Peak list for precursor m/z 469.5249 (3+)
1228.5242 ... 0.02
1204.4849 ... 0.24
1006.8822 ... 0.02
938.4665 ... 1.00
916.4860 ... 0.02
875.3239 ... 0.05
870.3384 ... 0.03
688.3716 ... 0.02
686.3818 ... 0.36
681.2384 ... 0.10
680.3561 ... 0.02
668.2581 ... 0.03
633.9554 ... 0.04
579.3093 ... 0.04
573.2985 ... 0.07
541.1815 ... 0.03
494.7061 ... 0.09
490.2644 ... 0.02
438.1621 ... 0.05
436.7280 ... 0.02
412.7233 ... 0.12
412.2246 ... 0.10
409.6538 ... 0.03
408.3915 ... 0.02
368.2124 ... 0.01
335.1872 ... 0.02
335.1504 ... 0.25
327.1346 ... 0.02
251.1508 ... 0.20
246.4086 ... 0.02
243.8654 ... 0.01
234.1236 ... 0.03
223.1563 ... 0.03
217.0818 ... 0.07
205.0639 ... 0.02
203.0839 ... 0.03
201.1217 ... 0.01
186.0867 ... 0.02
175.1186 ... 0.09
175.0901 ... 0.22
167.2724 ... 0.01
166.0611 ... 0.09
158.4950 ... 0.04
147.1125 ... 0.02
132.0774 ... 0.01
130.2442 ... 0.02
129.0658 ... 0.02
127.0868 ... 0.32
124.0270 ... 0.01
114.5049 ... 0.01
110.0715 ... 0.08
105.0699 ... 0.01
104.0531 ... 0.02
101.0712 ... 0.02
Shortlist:
#1 AMSEIGHC(+57.02)ADC(+57.02)R: high
PTMs: carbamidomethylation on C8 and carbamidomethylation on C11; Theoretical neutral mass: 1405.5537 Da; Matched intensity: 31%; Bonds covered: 8 of 11; Protein match: Recombination protein RecR (recR, P0A7H8); Order not shown by the fragments: S3-E4, C8-D10
Annotated peaks:
1228.5242 ... 0.02 "?"
1204.4849 ... 0.24 "y10"
1006.8822 ... 0.02 "?"
938.4665 ... 1.00 "?"
916.4860 ... 0.02 "?"
875.3239 ... 0.05 "y7"
870.3384 ... 0.03 "?"
688.3716 ... 0.02 "?"
686.3818 ... 0.36 "?"
681.2384 ... 0.10 "y5"
680.3561 ... 0.02 "?"
668.2581 ... 0.03 "y11++"
633.9554 ... 0.04 "?"
579.3093 ... 0.04 "?"
573.2985 ... 0.07 "?"
541.1815 ... 0.03 "?"
494.7061 ... 0.09 "y8++"
490.2644 ... 0.02 "?"
438.1621 ... 0.05 "y7++"
436.7280 ... 0.02 "?"
412.7233 ... 0.12 "?"
412.2246 ... 0.10 "?"
409.6538 ... 0.03 "y6++"
408.3915 ... 0.02 "?"
368.2124 ... 0.01 "?"
335.1872 ... 0.02 "?"
335.1504 ... 0.25 "y2"
327.1346 ... 0.02 "?"
251.1508 ... 0.20 "?"
246.4086 ... 0.02 "?"
243.8654 ... 0.01 "?"
234.1236 ... 0.03 "?"
223.1563 ... 0.03 "?"
217.0818 ... 0.07 "y3-NH3++"
205.0639 ... 0.02 "?"
203.0839 ... 0.03 "b2"
201.1217 ... 0.01 "?"
186.0867 ... 0.02 "?"
175.1186 ... 0.09 "y1"
175.0901 ... 0.22 "a2"
167.2724 ... 0.01 "?"
166.0611 ... 0.09 "?"
158.4950 ... 0.04 "?"
147.1125 ... 0.02 "?"
132.0774 ... 0.01 "?"
130.2442 ... 0.02 "?"
129.0658 ... 0.02 "?"
127.0868 ... 0.32 "?"
124.0270 ... 0.01 "?"
114.5049 ... 0.01 "?"
110.0715 ... 0.08 "immonium H"
105.0699 ... 0.01 "?"
104.0531 ... 0.02 "immonium M"
101.0712 ... 0.02 "?"

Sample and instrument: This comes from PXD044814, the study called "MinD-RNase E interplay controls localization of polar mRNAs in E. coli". Species: Escherichia coli. The study asks which proteins localize E. coli mRNAs to the cell poles. Polar transcripts tagged with MS2 binding sites, or an untagged binding-site control, were expressed in a minicell-producing strain. Proteins bound to MS2-GFP were pulled down from purified minicells with anti-GFP and identified by LC-MS/MS. The sample: strain: chi1488 (minicell-producing); material: minicells (cell poles); extract: anti-GFP pull-down of MS2-GFP-bound RNA, on-bead tryptic digest. Protease: trypsin. The experiment used Q Exactive Plus as its mass spectrometer. Where isotope peaks gave a fragment's charge, it was converted to its singly charged m/z.